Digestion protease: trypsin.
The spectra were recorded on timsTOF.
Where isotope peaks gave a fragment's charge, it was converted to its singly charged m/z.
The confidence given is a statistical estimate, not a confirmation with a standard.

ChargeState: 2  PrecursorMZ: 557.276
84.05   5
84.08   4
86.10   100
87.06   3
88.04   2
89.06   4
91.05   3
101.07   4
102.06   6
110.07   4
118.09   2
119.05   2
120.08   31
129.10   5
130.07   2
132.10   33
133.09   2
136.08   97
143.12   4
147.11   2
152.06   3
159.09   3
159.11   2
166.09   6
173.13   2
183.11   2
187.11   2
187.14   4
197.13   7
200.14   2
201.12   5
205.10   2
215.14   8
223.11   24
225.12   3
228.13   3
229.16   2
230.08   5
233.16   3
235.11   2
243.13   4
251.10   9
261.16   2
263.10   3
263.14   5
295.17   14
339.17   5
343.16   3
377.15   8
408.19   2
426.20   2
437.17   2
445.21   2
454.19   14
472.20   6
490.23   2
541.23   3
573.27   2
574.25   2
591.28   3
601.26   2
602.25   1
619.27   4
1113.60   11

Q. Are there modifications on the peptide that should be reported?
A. No, none.

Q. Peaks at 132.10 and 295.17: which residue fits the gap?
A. A gap of 163.07 fits tyrosine (Y), residue mass 163.06.

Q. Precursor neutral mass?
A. Neutral mass: 1112.537 Da; formula: (m/z − 1.00728) × 2.

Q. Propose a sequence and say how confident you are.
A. ELNDFISYL [0.99]

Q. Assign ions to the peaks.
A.
84.05  E-H2O immonium
86.10  L/I immonium
87.06  N immonium
88.04  D immonium
102.06  a1
120.08  F immonium
132.10  y1
136.08  Y immonium
173.13  IS-CO internal
183.11  IS-H2O internal
200.14  LN-CO internal
201.12  IS internal
215.14  a2
223.11  SY-CO internal
225.12  b2-H2O
228.13  LN internal
230.08  ND internal
233.16  FI-CO internal
235.11  DF-CO internal
243.13  b2
251.10  SY internal
261.16  FI internal
263.10  DF internal
295.17  y2
339.17  b3-H2O
343.16  LND internal
377.15  NDF internal
454.19  b4-H2O
472.20  b4
490.23  LNDF internal
591.28  a5
601.26  b5-H2O
619.27  b5

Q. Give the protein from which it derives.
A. Protein disulfide-isomerase A3 (Pdia3, P27773), residues 472 to 480.

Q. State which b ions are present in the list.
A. b2, b4 and b5.

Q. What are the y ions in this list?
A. y1 and y2.